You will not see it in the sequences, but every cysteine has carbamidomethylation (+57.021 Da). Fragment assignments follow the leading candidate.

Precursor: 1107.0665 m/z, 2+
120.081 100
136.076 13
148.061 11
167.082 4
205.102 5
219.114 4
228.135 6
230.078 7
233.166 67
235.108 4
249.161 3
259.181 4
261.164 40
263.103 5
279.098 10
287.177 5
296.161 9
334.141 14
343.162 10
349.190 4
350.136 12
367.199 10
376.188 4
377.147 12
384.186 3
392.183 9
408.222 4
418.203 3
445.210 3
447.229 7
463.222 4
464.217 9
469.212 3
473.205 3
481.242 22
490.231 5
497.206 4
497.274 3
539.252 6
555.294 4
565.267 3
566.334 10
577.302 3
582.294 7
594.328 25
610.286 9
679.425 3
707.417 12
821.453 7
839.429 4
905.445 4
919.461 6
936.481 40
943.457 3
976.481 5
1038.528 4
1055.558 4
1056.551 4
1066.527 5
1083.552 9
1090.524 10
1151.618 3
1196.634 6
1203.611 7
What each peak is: y1 +E (148.061), b2 +FL (261.164), b4 +YD (539.252), b5 +A (610.286), b8 +PPT (905.445), b9 +A (976.481), b10 +N (1090.524), b11 +I (1203.611), a2 (233.166), a5 (582.294), internal NI (228.135), internal ND (230.078), internal DF-CO (235.108), internal DF (263.103), internal YD (279.098), internal PPT (296.161), internal LND (343.162), internal YDA (350.136), internal APPT (367.199), internal DFL (376.188), internal NDF (377.147), internal PTAN (384.186), internal LYD (392.183), internal LYDA (463.222), internal PPTAN (481.242), internal LNDF (490.231), internal PTANI (497.274), internal PPTANI (594.328), imm(F) (120.081), imm(Y) (136.076)
Best hit: FLYDAPPTANILNDFLFLE, 0.90
Mods: none | Elemental formula: C107H153N21O30 | Precursor error: +4.2 ppm | Matched intensity: 68% | Backbone bonds with an ion: 8 of 18 | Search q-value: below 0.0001

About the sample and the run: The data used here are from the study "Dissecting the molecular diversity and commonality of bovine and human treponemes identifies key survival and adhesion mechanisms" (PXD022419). Sample details: material: cell pellet. The protease here was trypsin. Instrument of acquisition: Q Exactive.